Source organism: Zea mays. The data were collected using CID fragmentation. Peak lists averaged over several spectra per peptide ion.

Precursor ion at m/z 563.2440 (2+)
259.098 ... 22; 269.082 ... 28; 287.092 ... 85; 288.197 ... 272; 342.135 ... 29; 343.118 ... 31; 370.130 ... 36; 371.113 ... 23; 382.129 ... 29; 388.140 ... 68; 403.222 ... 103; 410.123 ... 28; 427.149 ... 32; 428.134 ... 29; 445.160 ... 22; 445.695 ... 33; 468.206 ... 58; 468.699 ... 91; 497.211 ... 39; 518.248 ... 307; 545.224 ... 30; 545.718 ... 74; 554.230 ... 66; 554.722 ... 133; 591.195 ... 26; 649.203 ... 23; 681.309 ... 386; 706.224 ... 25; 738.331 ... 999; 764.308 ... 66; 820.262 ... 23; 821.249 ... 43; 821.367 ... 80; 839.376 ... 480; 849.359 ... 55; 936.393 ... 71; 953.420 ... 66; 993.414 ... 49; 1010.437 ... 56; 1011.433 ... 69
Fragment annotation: y2 288.20; y3 403.22; y4 518.25; y5 681.31; y6 738.33; y7 839.38; y8 953.42; y9 1010.44; b3 287.09; b4 388.14; b5 445.16; y7-H2O 821.37; y8-NH3 936.39; y8-H2O 2+ 468.21; y8-NH3 2+ 468.70; y9-NH3 993.41; y9-NH3 2+ 497.21; b3-H2O 269.08; b4-H2O 370.13; b4-NH3 371.11; b5-H2O 427.15; b5-NH3 428.13; b6-NH3 591.20; b7-NH3 706.22; b8-H2O 820.26; b8-NH3 821.25; a3 259.10; parent-H2O 2+ 554.23; parent-NH3 2+ 554.72; y9 iso1 1011.43
Peptide matches:
* N[+0.9840]GNTGYDDIR | 95%
Modified residues: deamidation on N1
Formula: C45H68N14O20
Explained intensity: 90%
From protein: Transketolase, chloroplastic (Q7SIC9)
Protein's organism: Zea mays
Order taken from the database: I9-R10